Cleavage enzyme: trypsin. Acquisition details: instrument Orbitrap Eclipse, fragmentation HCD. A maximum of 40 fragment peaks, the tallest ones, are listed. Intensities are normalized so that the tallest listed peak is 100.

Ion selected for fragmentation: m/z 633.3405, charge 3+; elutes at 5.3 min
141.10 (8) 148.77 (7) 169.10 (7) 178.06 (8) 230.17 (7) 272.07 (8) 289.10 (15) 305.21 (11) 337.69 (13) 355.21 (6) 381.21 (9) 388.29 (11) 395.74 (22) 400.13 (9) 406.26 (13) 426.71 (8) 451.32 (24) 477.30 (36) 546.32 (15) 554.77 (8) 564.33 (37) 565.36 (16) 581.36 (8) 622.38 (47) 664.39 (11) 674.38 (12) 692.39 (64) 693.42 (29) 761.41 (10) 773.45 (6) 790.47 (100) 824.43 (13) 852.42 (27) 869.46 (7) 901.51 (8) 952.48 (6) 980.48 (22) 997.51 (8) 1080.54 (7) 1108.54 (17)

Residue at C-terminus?
The residue is lysine (K).

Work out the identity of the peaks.
451.32 → y1 +K[TMTpro]
565.36 → y2 +N
622.38 → y3 +G
693.42 → y4 +A
790.47 → y5 +P
395.74 → y5++
406.26 → b1 +[TMTpro]-T
477.30 → b2 +A
564.33 → b3 +S
692.39 → b4 +Q
852.42 → b5 +C[Carbamidomethyl]
980.48 → b6 +Q
1108.54 → b7 +Q
773.45 → y5-NH3
901.51 → y6-NH3
546.32 → b3-H2O
674.38 → b4-H2O
664.39 → a4
824.43 → a5
952.48 → a6
1080.54 → a7
141.10 → int. PA-CO
169.10 → int. PA
289.10 → int. QC[Carbamidomethyl]
305.21 → whole tag

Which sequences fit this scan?
[TMTpro]-TASQC[Carbamidomethyl]QQPAGNK[TMTpro]
How sure: 99%

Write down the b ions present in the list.
b1, b2, b3, b4, b5, b6 and b7.

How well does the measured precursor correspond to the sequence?
m/z (calc) = 633.3397; error = +1.3 ppm.